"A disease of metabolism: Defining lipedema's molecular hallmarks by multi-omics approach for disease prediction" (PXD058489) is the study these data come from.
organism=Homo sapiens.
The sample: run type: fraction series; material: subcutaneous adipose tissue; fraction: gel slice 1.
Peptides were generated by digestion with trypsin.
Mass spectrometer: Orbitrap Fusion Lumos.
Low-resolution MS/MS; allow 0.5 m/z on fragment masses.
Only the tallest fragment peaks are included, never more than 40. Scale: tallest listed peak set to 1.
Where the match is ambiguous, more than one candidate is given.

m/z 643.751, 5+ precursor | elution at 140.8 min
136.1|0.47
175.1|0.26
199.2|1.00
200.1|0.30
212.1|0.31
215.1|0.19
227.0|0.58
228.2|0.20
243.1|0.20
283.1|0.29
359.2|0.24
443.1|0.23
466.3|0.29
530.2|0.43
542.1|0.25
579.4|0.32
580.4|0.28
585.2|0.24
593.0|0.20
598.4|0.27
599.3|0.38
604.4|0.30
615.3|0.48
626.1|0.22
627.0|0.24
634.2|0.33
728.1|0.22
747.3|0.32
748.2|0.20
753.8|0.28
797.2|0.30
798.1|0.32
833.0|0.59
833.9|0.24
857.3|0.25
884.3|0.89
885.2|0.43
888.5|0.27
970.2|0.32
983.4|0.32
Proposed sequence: LLLEDQVKQEILQASGELSHVHIQSMLR, probability 0.90
Mods: none
Share of listed intensity explained: 45%
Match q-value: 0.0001
Protein: Acetyl-CoA carboxylase 2 (ACACB, O00763)
Protein's organism: Homo sapiens
Observed mass: 3213.719 Da
Fragment annotation:
136.1|0.47 ?
175.1|0.26 y1
199.2|1.00 a2
200.1|0.30 ?
212.1|0.31 ?
215.1|0.19 ?
227.0|0.58 b2
228.2|0.20 ?
243.1|0.20 ?
283.1|0.29 ?
359.2|0.24 ?
443.1|0.23 y7++
466.3|0.29 ?
530.2|0.43 ?
542.1|0.25 ?
579.4|0.32 ?
580.4|0.28 ?
585.2|0.24 ?
593.0|0.20 ?
598.4|0.27 y16+++
599.3|0.38 ?
604.4|0.30 y10++
615.3|0.48 ?
626.1|0.22 ?
627.0|0.24 ?
634.2|0.33 y5
728.1|0.22 ?
747.3|0.32 y6
748.2|0.20 ?
753.8|0.28 y13++
797.2|0.30 y14++
798.1|0.32 ?
833.0|0.59 y15++
833.9|0.24 ?
857.3|0.25 ?
884.3|0.89 y7
885.2|0.43 y7 isotope
888.5|0.27 ?
970.2|0.32 ?
983.4|0.32 y8